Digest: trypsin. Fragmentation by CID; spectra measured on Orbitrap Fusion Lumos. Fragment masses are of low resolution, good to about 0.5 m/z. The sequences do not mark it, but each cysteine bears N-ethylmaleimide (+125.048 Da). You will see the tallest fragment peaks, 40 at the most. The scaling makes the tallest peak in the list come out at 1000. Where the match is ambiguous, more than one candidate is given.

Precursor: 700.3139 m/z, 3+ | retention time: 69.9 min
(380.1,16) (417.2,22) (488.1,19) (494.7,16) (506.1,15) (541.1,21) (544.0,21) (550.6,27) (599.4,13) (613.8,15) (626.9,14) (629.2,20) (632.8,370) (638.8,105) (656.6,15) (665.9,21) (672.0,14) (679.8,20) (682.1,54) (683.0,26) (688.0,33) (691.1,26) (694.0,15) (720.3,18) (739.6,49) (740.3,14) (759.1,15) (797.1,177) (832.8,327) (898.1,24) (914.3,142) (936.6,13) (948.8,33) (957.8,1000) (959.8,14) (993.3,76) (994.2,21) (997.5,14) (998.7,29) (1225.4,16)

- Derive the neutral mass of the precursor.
  2097.920 Da, obtained as 3 × (m/z − 1.00728).

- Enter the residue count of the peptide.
  18 residues long.

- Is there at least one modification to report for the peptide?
  Negative.

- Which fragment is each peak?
  797.1 y13++, 832.8 y14++ +A, 914.3 y15++ +Y, 957.8 y16++ +S, 638.8 y16+++, 993.3 y17++ +A, 948.8 y16-H2O++, 417.2 b4-H2O

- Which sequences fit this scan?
  * LASYADCYVNDAFGTAHR, probability 99%

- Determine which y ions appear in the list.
  y13, y14, y15, y16 and y17.

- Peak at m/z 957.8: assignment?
  The identity of the m/z 957.8 peak is y16++: the last 16 residues (SYADCYVNDAFGTAHR), charge 2+.

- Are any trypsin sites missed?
  No missed cleavages.